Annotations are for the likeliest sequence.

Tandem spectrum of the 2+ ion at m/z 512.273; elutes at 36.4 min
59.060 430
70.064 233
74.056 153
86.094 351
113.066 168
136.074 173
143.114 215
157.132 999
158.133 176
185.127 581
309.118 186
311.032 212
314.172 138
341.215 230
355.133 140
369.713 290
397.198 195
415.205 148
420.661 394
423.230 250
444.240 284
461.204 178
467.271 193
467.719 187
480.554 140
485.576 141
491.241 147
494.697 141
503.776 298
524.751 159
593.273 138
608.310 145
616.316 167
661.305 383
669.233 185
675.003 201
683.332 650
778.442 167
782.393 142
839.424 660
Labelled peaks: y6 683.332; y7 782.393; y8 839.424; b2 185.127; b4 341.215; a2 157.132; imm. L/I 86.094; a2 iso1 158.133
Match: AIGVSNFSTK
How sure: 0.90
Modifications: none; Monoisotopic mass: 1022.5397 Da; Bonds covered: 3 of 9; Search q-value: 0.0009

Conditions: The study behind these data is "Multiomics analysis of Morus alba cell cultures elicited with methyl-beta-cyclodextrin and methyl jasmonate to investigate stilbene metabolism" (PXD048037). The sample was obtained from Morus alba. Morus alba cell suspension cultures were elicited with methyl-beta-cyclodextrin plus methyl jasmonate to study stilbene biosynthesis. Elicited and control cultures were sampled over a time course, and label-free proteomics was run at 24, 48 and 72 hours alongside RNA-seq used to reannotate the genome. The sample: material: suspension culture cells; extract: total protein, phenol extraction, tryptic digest. Proteins were proteolysed with trypsin. Mass spectrometer: 6550 iFunnel Q-TOF LC/MS. Fragmentation method: CID.